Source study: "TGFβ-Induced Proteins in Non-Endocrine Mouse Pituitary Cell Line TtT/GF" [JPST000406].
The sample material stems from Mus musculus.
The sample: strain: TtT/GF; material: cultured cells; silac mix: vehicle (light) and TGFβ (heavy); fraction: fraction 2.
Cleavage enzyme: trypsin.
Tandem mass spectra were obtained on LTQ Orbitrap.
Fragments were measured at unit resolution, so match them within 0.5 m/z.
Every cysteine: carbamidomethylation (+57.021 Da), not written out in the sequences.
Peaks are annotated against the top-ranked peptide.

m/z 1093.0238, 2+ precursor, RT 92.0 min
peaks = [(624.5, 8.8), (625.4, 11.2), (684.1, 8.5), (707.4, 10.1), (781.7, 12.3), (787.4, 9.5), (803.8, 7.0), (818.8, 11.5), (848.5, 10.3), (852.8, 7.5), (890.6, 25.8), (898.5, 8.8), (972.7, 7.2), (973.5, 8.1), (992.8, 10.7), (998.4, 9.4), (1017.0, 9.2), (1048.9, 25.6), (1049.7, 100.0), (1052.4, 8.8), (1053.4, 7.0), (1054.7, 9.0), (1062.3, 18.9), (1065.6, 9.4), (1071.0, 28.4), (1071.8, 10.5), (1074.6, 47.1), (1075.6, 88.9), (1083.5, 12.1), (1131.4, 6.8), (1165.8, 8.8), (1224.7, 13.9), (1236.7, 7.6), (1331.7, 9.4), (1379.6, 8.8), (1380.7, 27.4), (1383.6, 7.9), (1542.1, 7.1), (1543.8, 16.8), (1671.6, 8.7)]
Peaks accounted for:
- 707.4: y6
- 1065.6: y9
- 1380.7: y12
- 1543.8: y13
- 625.4: b7-NH3
- 787.4: b8-H2O
- 973.5: b10-H2O
Putative IDs:
- EGGGNNLYGEEMVQALEQLK[+6.0201]	tentative, 60%
Measured neutral mass: 2184.033 Da